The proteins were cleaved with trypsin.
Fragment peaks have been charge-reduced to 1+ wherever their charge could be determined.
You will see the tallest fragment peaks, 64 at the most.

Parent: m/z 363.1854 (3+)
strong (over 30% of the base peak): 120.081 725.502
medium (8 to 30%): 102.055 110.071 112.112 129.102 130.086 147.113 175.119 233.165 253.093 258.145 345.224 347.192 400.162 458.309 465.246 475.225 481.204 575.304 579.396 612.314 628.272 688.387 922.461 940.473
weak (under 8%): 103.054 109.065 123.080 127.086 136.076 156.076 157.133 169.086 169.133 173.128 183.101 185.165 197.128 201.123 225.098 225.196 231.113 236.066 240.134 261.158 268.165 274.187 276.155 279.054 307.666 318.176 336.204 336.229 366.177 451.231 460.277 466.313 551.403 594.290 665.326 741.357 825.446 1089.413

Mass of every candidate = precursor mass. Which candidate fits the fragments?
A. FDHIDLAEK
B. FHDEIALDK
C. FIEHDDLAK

(A)
b and y ions matched: 11 for A, 4 for B and 3 for C.

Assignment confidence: confident
Fragment assignments:
immonium E	102.055
immonium H	110.071
immonium F	120.081
y1-H2O	129.102
y1-NH3	130.086
y1	147.113
internal-DH-CO	225.098
internal-DH	253.093
y2-H2O	258.145
y2	276.155
y3	347.192
internal-DHI	366.177
b3	400.162
y4	460.277
internal-DHID	481.204
y5	575.304
b5	628.272
y6	688.387
b6	741.357
y7	825.446
y8-H2O	922.461
y8	940.473